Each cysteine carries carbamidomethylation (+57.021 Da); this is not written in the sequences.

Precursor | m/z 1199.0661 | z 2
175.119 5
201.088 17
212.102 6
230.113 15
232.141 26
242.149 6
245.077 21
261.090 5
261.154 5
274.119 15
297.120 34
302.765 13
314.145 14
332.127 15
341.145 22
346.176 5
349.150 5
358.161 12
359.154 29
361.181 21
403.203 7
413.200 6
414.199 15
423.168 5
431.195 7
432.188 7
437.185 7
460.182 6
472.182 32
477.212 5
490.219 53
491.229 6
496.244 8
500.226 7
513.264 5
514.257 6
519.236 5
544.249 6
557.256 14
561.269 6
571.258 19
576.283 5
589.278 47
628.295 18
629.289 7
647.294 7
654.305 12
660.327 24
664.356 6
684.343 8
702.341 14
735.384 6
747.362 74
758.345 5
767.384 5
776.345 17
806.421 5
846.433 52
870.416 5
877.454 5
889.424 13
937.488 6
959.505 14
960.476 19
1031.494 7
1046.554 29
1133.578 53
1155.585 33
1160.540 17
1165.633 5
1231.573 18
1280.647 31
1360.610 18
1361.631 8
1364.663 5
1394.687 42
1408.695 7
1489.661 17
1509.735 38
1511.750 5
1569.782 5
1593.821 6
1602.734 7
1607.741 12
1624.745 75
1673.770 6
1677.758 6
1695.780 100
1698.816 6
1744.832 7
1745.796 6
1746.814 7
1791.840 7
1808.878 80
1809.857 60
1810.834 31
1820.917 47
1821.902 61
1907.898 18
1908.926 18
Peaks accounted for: 175.119 (y1); 201.088 (internal AE); 212.102 (b3-18); 230.113 (b3); 232.141 (y2); 261.090 (internal EM); 332.127 (internal AEM); 341.145 (b4-18); 349.150 (internal NFS); 358.161 (internal VEE); 359.154 (b4); 361.181 (y3); 431.195 (internal AEMV); 472.182 (b5-18); 490.219 (y4); 571.258 (b6-18); 660.327 (y6); 684.343 (b7-18); 702.341 (b7); 747.362 (y7); 846.433 (y8); 870.416 (b9-18); 959.505 (y9); 1046.554 (y10); 1133.578 (y11); 1280.647 (y12); 1394.687 (y13); 1509.735 (y14); 1607.741 (y15-17); 1624.745 (y15); 1677.758 (y16-18); 1695.780 (y16); 1791.840 (b18-17); 1808.878 (y17); 1907.898 (b19)
Call: SAAEMVLADDNFSSIVSAVEEGR - 99%
Mods: none
Error: +0.4 ppm
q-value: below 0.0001
Source protein: Calcium-transporting ATPase sarcoplasmic/endoplasmic reticulum type (SERCA, P22700)
Protein's organism: Drosophila melanogaster
Observed mass: 2396.118 Da

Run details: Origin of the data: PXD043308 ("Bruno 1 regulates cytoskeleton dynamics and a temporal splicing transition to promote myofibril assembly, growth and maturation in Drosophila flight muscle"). Sampled organism(s): Drosophila melanogaster. Sample conditions: material: flight muscle. Proteins were subjected to digestion with trypsin. Instrument: Q Exactive HF, HCD.